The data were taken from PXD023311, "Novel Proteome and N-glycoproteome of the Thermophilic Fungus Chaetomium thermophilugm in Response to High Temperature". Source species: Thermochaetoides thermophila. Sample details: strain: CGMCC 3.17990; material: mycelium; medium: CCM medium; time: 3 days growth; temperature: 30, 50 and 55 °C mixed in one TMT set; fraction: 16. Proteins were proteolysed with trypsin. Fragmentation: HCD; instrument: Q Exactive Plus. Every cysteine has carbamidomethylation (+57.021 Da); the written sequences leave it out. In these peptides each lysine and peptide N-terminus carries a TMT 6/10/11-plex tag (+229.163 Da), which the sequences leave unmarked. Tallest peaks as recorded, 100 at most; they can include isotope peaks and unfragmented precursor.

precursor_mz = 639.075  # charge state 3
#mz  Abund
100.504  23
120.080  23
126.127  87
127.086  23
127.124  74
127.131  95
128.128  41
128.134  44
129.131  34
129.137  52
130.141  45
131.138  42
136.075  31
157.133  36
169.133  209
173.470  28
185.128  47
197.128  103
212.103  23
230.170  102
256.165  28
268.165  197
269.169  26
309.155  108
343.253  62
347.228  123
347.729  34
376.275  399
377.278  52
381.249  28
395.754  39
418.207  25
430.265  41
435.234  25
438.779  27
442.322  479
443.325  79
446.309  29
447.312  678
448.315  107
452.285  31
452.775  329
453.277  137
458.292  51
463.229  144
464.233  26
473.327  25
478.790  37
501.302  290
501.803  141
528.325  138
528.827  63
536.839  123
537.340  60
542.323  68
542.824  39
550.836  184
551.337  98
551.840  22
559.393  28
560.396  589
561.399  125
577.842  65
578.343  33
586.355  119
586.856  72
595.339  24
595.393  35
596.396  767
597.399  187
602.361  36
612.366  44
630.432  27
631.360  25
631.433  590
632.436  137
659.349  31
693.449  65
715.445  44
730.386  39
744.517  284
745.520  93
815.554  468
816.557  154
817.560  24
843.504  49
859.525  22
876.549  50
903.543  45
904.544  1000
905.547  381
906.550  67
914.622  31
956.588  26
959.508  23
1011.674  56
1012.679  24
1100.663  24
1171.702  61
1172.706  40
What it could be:
1. IVPGPPNPVAIALAK [almost certain, 99%]
PTMs: only the fixed ones
Elemental formula: C85[13C]8H157N19[15N]2O21
Monoisotopic mass: 1914.2072 Da
Explained intensity: 74%
Bond coverage: 12 of 14
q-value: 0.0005
Observed mass: 1914.203 Da
Order taken from the database: P3-G4, P6-N7
Assigned peaks: 126.13 (reporter), 127.12 (reporter), 127.13 (reporter), 128.13 (reporter), 128.13 (reporter), 129.13 (reporter), 129.14 (reporter), 130.14 (reporter), 131.14 (reporter), 157.13 (int. AI-CO), 169.13 (int. VP-CO), 185.13 (int. AI), 197.13 (int. VP), 212.10 (int. PN), 230.17 (intact tag), 256.17 (int. AIA), 268.17 (int. PVA), 269.17 (int. PVA iso1), 309.16 (int. PPN), 343.25 (b1), 376.28 (y1), 377.28 (y1 iso1), 381.25 (int. PVAI), 442.32 (b2), 443.33 (b2 iso1), 447.31 (y2), 448.32 (y2 iso1), 452.29 (int. PVAIA), 463.23 (int. PGPPN), 464.23 (int. PGPPN iso1), 560.40 (y3), 561.40 (y3 iso1), 596.40 (b4), 597.40 (b4 iso1), 631.43 (y4), 632.44 (y4 iso1), 693.45 (b5), 744.52 (y5), 745.52 (y5 iso1), 815.55 (y6), 816.56 (y6 iso1), 817.56 (y6 iso2), 876.55 (a7), 904.54 (b7), 905.55 (b7 iso1), 906.55 (b7 iso2), 914.62 (y7), 1011.67 (y8), 1012.68 (y8 iso1), 1100.66 (b9), 1171.70 (b10), 1172.71 (b10 iso1)